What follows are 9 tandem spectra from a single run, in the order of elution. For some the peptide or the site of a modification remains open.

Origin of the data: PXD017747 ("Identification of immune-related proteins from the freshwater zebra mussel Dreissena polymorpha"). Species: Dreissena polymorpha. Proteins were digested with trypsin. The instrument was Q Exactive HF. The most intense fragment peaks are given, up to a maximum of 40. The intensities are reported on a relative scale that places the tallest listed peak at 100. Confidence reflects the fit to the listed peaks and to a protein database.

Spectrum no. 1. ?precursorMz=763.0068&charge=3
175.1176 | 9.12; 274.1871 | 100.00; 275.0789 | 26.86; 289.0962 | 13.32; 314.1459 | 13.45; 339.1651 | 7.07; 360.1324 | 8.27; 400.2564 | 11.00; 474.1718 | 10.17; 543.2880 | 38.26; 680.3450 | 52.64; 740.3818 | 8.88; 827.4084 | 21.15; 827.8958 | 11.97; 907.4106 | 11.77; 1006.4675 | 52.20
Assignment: GGC(cam)QAC(cam)PASTYKPNDHPGDVR (40%) / none of these (60%)
Marked peaks: 175.12 y1, 274.19 y2, 543.29 y5, 680.35 y6, 1006.47 y9, 827.41 y15^2, 907.41 y16^2, 275.08 b3, 474.17 b5, 289.10 int. C(cam)Q, 360.13 int. C(cam)QA

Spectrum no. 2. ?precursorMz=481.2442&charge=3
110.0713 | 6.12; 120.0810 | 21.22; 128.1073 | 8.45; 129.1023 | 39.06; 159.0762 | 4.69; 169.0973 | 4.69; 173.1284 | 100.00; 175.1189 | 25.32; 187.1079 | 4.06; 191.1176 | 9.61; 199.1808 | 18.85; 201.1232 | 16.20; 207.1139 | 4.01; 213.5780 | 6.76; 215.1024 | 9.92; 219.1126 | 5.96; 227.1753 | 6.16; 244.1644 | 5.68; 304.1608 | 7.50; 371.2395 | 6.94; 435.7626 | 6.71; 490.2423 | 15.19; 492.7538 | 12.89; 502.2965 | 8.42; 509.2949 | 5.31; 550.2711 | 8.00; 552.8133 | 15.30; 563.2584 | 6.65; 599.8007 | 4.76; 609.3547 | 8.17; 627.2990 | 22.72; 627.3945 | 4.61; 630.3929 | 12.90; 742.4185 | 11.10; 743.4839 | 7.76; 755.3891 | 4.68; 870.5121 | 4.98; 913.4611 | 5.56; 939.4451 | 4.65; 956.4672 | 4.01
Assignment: no confident match

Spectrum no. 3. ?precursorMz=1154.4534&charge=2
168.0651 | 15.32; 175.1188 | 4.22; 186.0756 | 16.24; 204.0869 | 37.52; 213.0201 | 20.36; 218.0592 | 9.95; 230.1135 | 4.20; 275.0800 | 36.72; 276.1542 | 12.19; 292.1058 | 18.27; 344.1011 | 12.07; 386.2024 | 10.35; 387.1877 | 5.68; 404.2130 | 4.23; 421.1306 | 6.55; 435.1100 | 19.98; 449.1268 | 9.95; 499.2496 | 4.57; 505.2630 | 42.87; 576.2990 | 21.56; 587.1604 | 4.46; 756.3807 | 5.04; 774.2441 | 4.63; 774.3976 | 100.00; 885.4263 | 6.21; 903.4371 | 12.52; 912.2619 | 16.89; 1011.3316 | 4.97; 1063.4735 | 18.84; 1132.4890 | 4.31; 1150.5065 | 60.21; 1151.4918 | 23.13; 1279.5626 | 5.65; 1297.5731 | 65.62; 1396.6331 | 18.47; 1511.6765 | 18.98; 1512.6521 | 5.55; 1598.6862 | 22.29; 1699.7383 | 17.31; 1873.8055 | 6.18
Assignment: C(cam)GGC(cam)C(pam)TSDVFSC(cam)EPTATQEK (90%)
Marked peaks: 276.15 y2, 404.21 y3, 505.26 y4, 576.30 y5, 774.40 y7, 903.44 y8, 1063.47 y9, 1150.51 y10, 1297.57 y11, 1396.63 y12, 1511.68 y13, 1598.69 y14, 1699.74 y15, 1873.81 y16, 218.06 b2, 275.08 b3, 435.11 b4, 912.26 b8, 1011.33 b9, 386.20 y3-H2O, 387.19 y3-NH3, 756.38 y7-H2O, 885.43 y8-H2O, 1132.49 y10-H2O, 1279.56 y11-H2O, 230.11 int. TQ, 449.13 int. GGC(cam)C(pam), 499.25 int. PTATQ

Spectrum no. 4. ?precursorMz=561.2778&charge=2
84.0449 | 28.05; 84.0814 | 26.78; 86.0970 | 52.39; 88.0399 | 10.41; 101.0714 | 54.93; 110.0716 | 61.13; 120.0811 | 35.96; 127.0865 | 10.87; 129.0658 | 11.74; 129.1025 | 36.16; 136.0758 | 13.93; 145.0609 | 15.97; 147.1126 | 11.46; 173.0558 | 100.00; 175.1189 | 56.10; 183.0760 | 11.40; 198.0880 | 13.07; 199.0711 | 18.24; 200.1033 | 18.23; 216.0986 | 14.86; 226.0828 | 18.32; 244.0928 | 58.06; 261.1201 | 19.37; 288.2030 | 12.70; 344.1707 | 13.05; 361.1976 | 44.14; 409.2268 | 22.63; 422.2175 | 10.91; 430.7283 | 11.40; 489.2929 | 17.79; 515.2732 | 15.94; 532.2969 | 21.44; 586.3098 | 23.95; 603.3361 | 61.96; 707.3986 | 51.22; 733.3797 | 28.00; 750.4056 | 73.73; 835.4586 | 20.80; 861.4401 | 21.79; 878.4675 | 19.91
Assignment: DGAQFAK(carb)WR (90%)
Marked peaks: 175.12 y1, 361.20 y2, 532.30 y3, 603.34 y4, 750.41 y5, 878.47 y6, 173.06 b2, 244.09 b3, 344.17 y2-NH3, 515.27 y3-NH3, 586.31 y4-NH3, 733.38 y5-NH3, 861.44 y6-NH3, 226.08 b3-H2O, 88.04 a1, 145.06 a2, 216.10 a3, 129.07 int. GA, 200.10 int. AQ, 84.04 imm Q-NH3, 101.07 imm Q, 120.08 imm F

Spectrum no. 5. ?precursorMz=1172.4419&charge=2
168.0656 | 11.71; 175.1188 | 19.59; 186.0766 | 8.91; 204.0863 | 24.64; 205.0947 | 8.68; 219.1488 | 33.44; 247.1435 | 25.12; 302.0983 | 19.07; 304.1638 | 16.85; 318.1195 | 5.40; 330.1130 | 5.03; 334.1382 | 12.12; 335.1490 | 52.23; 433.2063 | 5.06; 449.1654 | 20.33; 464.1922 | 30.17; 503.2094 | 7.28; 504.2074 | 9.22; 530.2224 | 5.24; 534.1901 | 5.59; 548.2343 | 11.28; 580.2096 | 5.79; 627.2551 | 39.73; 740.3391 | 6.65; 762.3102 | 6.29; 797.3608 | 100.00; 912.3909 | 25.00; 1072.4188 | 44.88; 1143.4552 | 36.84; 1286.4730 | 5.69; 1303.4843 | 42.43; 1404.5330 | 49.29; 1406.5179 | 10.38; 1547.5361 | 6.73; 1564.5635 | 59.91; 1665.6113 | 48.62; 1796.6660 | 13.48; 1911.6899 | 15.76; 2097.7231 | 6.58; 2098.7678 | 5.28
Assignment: none found

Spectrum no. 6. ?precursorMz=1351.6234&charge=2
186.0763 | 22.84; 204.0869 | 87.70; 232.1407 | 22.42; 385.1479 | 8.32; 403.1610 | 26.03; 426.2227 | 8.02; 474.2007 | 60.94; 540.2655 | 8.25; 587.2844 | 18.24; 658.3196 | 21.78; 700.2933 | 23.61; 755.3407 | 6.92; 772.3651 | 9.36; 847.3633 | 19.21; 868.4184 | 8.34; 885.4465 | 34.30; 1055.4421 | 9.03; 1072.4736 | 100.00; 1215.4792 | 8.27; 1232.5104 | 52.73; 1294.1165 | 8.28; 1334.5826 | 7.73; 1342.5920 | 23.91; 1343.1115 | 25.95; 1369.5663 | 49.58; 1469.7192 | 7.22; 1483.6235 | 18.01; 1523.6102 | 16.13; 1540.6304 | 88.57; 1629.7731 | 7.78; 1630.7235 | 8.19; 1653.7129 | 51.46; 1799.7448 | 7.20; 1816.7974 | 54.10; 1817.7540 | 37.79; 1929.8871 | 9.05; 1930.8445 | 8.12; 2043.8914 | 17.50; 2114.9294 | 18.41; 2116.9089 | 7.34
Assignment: DTWALANLYIGNHC(cam)PQFC(cam)NGHGR isolated at M+1 (90%)
Marked peaks: 232.14 y2, 426.22 y4, 540.27 y5, 700.29 y6, 847.36 y7, 1072.47 y9, 1232.51 y10, 1369.57 y11, 1483.62 y12, 1540.63 y13, 1653.71 y14, 1816.80 y15, 2043.89 y17, 2114.93 y18, 403.16 b3, 474.20 b4, 587.28 b5, 658.32 b6, 772.37 b7, 885.45 b8, 1469.72 b13, 1055.44 y9-NH3, 1215.48 y10-NH3, 1523.61 y13-NH3, 1799.74 y15-NH3, 385.15 b3-H2O, 755.34 b7-NH3, 868.42 b8-NH3, 1342.59 prec-NH3^2

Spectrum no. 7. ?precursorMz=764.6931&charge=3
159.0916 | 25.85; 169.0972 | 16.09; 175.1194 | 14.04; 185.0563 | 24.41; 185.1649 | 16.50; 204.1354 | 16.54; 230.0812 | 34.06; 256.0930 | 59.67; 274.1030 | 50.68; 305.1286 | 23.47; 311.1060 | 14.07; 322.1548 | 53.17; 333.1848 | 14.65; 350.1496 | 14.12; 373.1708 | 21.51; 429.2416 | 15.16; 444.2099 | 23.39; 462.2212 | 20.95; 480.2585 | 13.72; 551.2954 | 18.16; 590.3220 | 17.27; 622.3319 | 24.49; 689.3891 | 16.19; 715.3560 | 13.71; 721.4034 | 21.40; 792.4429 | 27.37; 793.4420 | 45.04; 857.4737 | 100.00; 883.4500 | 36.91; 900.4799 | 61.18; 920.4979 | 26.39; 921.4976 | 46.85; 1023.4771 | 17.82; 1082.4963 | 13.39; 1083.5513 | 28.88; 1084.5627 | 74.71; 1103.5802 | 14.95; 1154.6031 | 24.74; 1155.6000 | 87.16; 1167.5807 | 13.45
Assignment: no confident match

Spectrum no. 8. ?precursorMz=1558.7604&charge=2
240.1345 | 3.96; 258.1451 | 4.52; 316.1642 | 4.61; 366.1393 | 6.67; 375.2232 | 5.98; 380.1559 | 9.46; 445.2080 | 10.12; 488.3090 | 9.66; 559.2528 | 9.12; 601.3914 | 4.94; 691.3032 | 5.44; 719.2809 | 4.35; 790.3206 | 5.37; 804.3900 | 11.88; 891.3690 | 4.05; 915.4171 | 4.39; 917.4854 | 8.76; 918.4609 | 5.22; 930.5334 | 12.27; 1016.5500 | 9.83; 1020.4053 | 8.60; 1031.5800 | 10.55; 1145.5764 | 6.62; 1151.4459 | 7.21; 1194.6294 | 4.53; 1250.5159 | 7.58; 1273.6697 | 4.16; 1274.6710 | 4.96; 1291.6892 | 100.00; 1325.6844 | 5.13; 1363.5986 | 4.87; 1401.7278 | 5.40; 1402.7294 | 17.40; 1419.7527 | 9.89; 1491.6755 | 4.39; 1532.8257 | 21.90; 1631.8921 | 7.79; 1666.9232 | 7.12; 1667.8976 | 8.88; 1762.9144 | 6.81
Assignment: VYAPAFENC(cam)ATEMVLQPYTGGSQILVEK isolated at M+1 (85%) / none of these (15%)
Marked peaks: 375.22 y3, 488.31 y4, 601.39 y5, 930.53 y9, 1031.58 y10, 1194.63 y11, 1291.69 y12, 1419.75 y13, 1532.83 y14, 1631.89 y15, 1762.91 y16, 258.15 y2-H2O, 1273.67 y12-H2O, 1274.67 y12-NH3, 1401.73 y13-H2O, 1402.73 y13-NH3, 316.16 b3-H2O, 240.13 int. APA, 445.21 int. PAFE, 559.25 int. PAFEN, 719.28 int. PAFENC(cam)

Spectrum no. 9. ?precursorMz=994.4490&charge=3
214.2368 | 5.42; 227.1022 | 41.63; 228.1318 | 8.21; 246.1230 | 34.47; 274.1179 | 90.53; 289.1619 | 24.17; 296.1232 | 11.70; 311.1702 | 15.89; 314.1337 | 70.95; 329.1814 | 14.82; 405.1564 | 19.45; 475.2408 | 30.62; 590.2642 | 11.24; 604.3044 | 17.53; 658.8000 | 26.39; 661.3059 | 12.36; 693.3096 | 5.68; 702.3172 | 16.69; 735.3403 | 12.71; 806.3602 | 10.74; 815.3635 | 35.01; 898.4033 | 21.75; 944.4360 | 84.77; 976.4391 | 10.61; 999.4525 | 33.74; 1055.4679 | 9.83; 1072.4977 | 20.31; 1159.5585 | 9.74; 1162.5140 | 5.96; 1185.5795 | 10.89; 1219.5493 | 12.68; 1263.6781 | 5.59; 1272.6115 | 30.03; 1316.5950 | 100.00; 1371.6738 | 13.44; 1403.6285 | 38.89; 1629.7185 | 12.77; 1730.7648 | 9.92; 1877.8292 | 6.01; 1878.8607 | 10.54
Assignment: SWMVN(deam)AADNLFDEDVSLQPWADHYR isolated at M+1 (40%) / SWMVNAADN(deam)LFDEDVSLQPWADHYR isolated at M+1 (25%) / SWMVNAADNLFDEDVSLQPWADHYR isolated at M+2 (20%)
Marked peaks (top candidate): 475.24 y3, 590.26 y4, 661.31 y5, 944.44 y7, 1072.50 y8, 1185.58 y9, 1272.61 y10, 1371.67 y11, 1730.76 y14, 1877.83 y15, 274.12 b2, 405.16 b3, 1403.63 b24^2, 1055.47 y8-NH3, 735.34 y12-NH3^2, 246.12 a2, 228.13 int. NL, 311.17 int. SLQ-H2O, 329.18 int. SLQ